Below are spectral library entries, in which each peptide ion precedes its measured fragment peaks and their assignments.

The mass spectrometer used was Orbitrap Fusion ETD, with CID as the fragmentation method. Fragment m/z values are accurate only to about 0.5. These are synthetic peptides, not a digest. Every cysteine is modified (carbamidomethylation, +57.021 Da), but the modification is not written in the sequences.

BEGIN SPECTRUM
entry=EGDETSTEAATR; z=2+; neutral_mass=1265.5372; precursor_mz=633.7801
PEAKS
> 245.14 | 8
> 276.17 | 25 = y2+
> 277.21 | 2
> 284.08 | 12 = b3-H2O+
> 302.26 | 3
> 328.29 | 4
> 329.26 | 2
> 346.14 | 7
> 347.28 | 34 = y3+
> 348.36 | 2
> 385.13 | 3
> 395.19 | 5
> 400.35 | 3
> 413.22 | 11 = b4-H2O+
> 418.23 | 51 = y4+
> 419.20 | 7 = y4+ isotope
> 431.17 | 8 = b4+
> 468.29 | 3
> 474.78 | 2
> 478.22 | 8
> 486.17 | 3
> 496.16 | 22
> 497.17 | 5
> 514.19 | 46 = b5-H2O+
> 515.24 | 8 = b5-H2O+ isotope
> 519.51 | 2
> 532.25 | 13 = b5+
> 533.33 | 2 = b5+ isotope
> 547.29 | 40 = y5+
> 548.34 | 9 = y5+ isotope
> 556.19 | 2
> 561.41 | 2
> 565.29 | 8
> 566.11 | 2
> 569.49 | 3
> 575.98 | 3
> 579.81 | 3
> 583.26 | 17
> 584.47 | 6
> 589.23 | 3
> 593.71 | 3
> 594.71 | 2
> 597.99 | 11
> 601.21 | 11 = b6-H2O+
> 602.10 | 6
> 602.96 | 5
> 605.56 | 2
> 606.98 | 67
> 608.22 | 2
> 609.19 | 2
> 611.53 | 13
> 612.56 | 3
> 615.89 | 100
> 617.11 | 3
> 619.19 | 6 = b6+
> 624.65 | 59 = precursor-H2O++
> 625.34 | 21
> 648.29 | 45 = y6+
> 649.31 | 11 = y6+ isotope
> 666.27 | 7
> 684.27 | 12
> 685.29 | 3
> 699.36 | 14
> 700.37 | 3
> 702.23 | 5 = b7-H2O+
> 717.37 | 4 = y7-H2O+
> 720.33 | 5 = b7+
> 735.41 | 85 = y7+
> 736.39 | 22 = y7+ isotope
> 795.35 | 6
> 800.40 | 3
> 813.27 | 22
> 814.30 | 5
> 818.37 | 3 = y8-H2O+
> 819.45 | 2
> 831.35 | 7 = b8-H2O+
> 832.19 | 2 = b8-H2O+ isotope
> 836.42 | 49 = y8+
> 837.45 | 14 = y8+ isotope
> 849.39 | 8 = b8+
> 850.34 | 2 = b8+ isotope
> 866.37 | 3
> 867.37 | 2
> 884.28 | 4
> 902.36 | 11 = b9-H2O+
> 903.33 | 3 = b9-H2O+ isotope
> 920.39 | 5 = b9+
> 921.38 | 2 = b9+ isotope
> 955.31 | 5
> 965.57 | 8
> 966.44 | 2
> 969.53 | 2
> 973.34 | 11 = b10-H2O+
> 974.32 | 5 = b10-H2O+ isotope
> 991.38 | 7 = b10+
> 1019.50 | 2
> 1020.37 | 3
> 1074.49 | 6 = b11-H2O+
> 1081.39 | 2
> 1092.47 | 2 = b11+
END SPECTRUM
Confidence: 99%

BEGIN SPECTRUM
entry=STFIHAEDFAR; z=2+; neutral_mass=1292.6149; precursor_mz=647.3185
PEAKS
> 213.17 | 7
> 233.20 | 5
> 245.17 | 4
> 255.16 | 5
> 272.19 | 4
> 318.13 | 32 = b3-H2O+
> 326.30 | 5
> 331.25 | 9
> 336.19 | 15 = b3+
> 383.20 | 3
> 393.22 | 35 = y3+
> 394.34 | 3 = y3+ isotope
> 402.41 | 4
> 409.29 | 4
> 418.30 | 4
> 419.27 | 28
> 421.25 | 6 = a4+
> 423.22 | 37 = y7++
> 423.87 | 4
> 427.30 | 5
> 449.26 | 6 = b4+
> 479.84 | 20 = y8++
> 484.36 | 3
> 498.30 | 4
> 508.25 | 11 = y4+
> 513.37 | 4
> 516.21 | 6
> 518.24 | 4
> 519.29 | 9
> 525.33 | 4
> 532.30 | 4
> 533.27 | 11
> 534.32 | 9
> 535.69 | 4
> 540.99 | 15
> 544.37 | 4
> 545.29 | 4
> 553.37 | 43 = y9++
> 558.30 | 12 = a5+
> 562.12 | 5
> 563.18 | 4
> 566.35 | 4
> 568.41 | 7 = b5-H2O+
> 572.33 | 11
> 573.31 | 4
> 586.31 | 26 = b5+
> 587.33 | 6 = b5+ isotope
> 590.37 | 41
> 591.34 | 15
> 597.54 | 4
> 598.52 | 4
> 603.20 | 7
> 604.09 | 10 = y10++
> 611.30 | 4
> 612.30 | 5
> 615.32 | 7
> 616.68 | 5
> 618.60 | 6
> 619.49 | 15
> 620.62 | 6
> 623.37 | 8
> 624.49 | 7
> 625.31 | 6
> 628.68 | 4
> 629.46 | 55
> 630.36 | 14
> 631.25 | 4
> 632.25 | 4
> 633.26 | 4
> 637.58 | 51
> 638.47 | 98 = precursor-H2O++
> 657.31 | 5 = b6+
> 685.38 | 6
> 703.40 | 33
> 704.45 | 8
> 708.37 | 72 = y6+
> 709.37 | 14 = y6+ isotope
> 742.46 | 3
> 760.49 | 5
> 786.43 | 8 = b7+
> 845.42 | 100 = y7+
> 846.43 | 23 = y7+ isotope
> 864.46 | 5
> 866.44 | 10
> 867.46 | 5
> 901.38 | 32 = b8+
> 902.42 | 8 = b8+ isotope
> 958.52 | 14 = y8+
> 959.51 | 6 = y8+ isotope
> 962.54 | 7
> 963.51 | 5
> 967.45 | 17
> 968.54 | 8
> 1031.56 | 4
> 1049.49 | 5
> 1050.50 | 3
> 1080.54 | 14
> 1081.61 | 9
> 1105.54 | 5 = y9+
> 1119.44 | 5 = b10+
END SPECTRUM
Confidence: 99%

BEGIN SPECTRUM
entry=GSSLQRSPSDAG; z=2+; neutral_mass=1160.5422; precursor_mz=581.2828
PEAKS
> 214.09 | 3 = b3-H2O+
> 242.12 | 5
> 262.05 | 3 = y3+
> 282.20 | 3
> 299.20 | 3
> 300.14 | 3
> 317.16 | 3 = a4+
> 327.17 | 7 = b4-H2O+
> 345.15 | 4 = b4+
> 370.21 | 2
> 371.23 | 4
> 398.34 | 2
> 427.32 | 3
> 428.16 | 4 = y5-H2O+
> 436.31 | 2
> 444.36 | 3
> 446.21 | 29 = y5+
> 447.23 | 3 = y5+ isotope
> 450.77 | 2
> 451.66 | 2
> 455.20 | 3 = b5-H2O+
> 456.32 | 2
> 459.34 | 2
> 462.88 | 5
> 464.25 | 2
> 465.74 | 6
> 467.20 | 3
> 470.58 | 4
> 471.61 | 3
> 473.23 | 6 = b5+
> 477.22 | 3
> 479.95 | 5
> 481.01 | 3
> 481.95 | 4
> 485.39 | 4
> 488.29 | 3
> 490.38 | 10
> 491.45 | 3
> 494.70 | 3
> 499.30 | 12 = b10-H2O++
> 500.17 | 11
> 500.94 | 4
> 502.00 | 6
> 508.42 | 51 = b10++
> 509.48 | 11
> 515.19 | 4 = y6-H2O+
> 516.10 | 3
> 517.13 | 6
> 520.96 | 4
> 523.12 | 2
> 524.10 | 2
> 525.92 | 16
> 527.11 | 3
> 529.63 | 6
> 530.28 | 3
> 532.15 | 3
> 533.28 | 16 = y6+
> 534.88 | 58 = b11-H2O++
> 536.20 | 2
> 543.21 | 2
> 543.95 | 100 = b11++ or y11-H2O++
> 545.25 | 4
> 548.58 | 4
> 549.56 | 4
> 553.02 | 5
> 554.58 | 4
> 558.57 | 5
> 559.48 | 4
> 563.56 | 37
> 566.09 | 2
> 571.67 | 13
> 572.48 | 80 = precursor-H2O++
> 629.42 | 17 = b6+
> 630.45 | 4 = b6+ isotope
> 663.34 | 3
> 671.29 | 5 = y7-H2O+
> 676.36 | 2
> 677.35 | 5
> 689.33 | 22 = y7+
> 690.37 | 4 = y7+ isotope
> 716.38 | 33 = b7+
> 717.41 | 8 = b7+ isotope
> 748.39 | 2
> 792.41 | 5
> 799.43 | 2 = y8-H2O+
> 800.37 | 2 = y8-NH3+
> 817.33 | 21 = y8+
> 818.37 | 6 = y8+ isotope
> 835.48 | 4
> 887.42 | 3
> 900.45 | 9 = b9+
> 901.47 | 2 = b9+ isotope
> 902.41 | 3
> 903.38 | 4
> 920.45 | 17
> 921.43 | 5
> 930.50 | 2 = y9+
> 936.52 | 2
> 1015.52 | 7 = b10+
> 1016.45 | 3 = b10+ isotope
END SPECTRUM
Confidence: 99%